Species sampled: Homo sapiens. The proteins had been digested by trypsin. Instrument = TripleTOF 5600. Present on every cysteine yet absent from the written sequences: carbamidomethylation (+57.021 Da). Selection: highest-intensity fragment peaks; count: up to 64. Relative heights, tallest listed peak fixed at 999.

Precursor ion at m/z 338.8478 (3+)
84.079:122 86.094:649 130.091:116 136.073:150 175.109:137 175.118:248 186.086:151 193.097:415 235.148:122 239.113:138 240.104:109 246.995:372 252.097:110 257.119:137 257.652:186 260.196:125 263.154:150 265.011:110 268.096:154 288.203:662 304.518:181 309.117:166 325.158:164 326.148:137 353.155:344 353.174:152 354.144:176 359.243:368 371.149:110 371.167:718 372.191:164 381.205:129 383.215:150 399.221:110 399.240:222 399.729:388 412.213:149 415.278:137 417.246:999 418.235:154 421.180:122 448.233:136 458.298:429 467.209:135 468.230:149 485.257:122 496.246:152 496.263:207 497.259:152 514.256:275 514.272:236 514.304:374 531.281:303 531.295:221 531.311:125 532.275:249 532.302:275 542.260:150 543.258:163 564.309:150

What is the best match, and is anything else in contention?
QGANINEIR - secure

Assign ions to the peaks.
417.246,y3
371.167,b4
288.203,y2
86.094,imm L/I
353.155,b4-H2O
514.256,y4-NH3
175.118,y1
399.240,y3-H2O
531.295,y4
354.144,b4-NH3
186.086,b2
239.113,b3-H2O